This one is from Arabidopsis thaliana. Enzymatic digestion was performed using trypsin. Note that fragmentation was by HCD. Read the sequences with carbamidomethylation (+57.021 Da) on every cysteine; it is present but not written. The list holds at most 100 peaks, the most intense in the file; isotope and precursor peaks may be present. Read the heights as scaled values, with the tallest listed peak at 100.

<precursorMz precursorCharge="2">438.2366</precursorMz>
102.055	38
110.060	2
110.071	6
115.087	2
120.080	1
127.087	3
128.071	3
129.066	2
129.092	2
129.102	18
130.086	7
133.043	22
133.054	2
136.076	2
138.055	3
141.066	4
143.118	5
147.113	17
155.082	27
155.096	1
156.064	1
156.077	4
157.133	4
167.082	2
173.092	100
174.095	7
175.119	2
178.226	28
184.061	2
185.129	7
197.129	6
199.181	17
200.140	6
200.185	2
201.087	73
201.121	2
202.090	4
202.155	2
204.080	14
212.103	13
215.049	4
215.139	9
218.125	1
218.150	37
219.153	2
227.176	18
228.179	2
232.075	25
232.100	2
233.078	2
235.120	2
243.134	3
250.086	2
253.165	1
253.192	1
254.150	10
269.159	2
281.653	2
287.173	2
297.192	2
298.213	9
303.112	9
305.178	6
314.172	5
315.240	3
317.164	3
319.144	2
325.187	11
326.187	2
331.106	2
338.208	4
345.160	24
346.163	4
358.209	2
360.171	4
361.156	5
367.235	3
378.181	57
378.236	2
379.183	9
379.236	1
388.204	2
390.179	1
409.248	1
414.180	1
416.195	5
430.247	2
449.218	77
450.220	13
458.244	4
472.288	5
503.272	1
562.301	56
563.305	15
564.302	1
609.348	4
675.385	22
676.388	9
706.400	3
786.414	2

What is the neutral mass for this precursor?
874.459 Da [(m/z − 1.00728) × 2].

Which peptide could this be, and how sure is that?
AEILACAK
Estimated confidence: 0.99

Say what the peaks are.
ion	m/z
imm E	102.055
y1-H2O	129.102
y1-NH3	130.086
imm C(cam)	133.043
y1	147.113
internal LA-CO	157.133
a2	173.092
a2 M+1	174.095
internal LA	185.129
internal IL-CO	199.181
y2-H2O	200.140
internal IL-CO M+1	200.185
b2	201.087
y2-NH3	201.121
b2 M+1	202.090
internal AC-CO	204.080
internal EI-CO	215.139
y2	218.150
y2 M+1	219.153
internal IL	227.176
internal IL M+1	228.179
internal AC	232.075
internal AC M+1	233.078
internal EI	243.134
y5++	281.653
internal ILA	298.213
internal ACA	303.112
b3	314.172
internal LAC	345.160
internal LAC M+1	346.163
y3-H2O	360.171
y3-NH3	361.156
y3	378.181
y3 M+1	379.183
b4-H2O	409.248
internal LACA	416.195
y4	449.218
y4 M+1	450.220
internal ILAC	458.244
y5	562.301
y5 M+1	563.305
y6	675.385
y6 M+1	676.388
y7-H2O	786.414

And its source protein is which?
Putative rRNA methyltransferase (AT9943_LOCUS16665, A0A7G2F2G4), residues 647 to 654 (other genes whose proteins hold it: 6).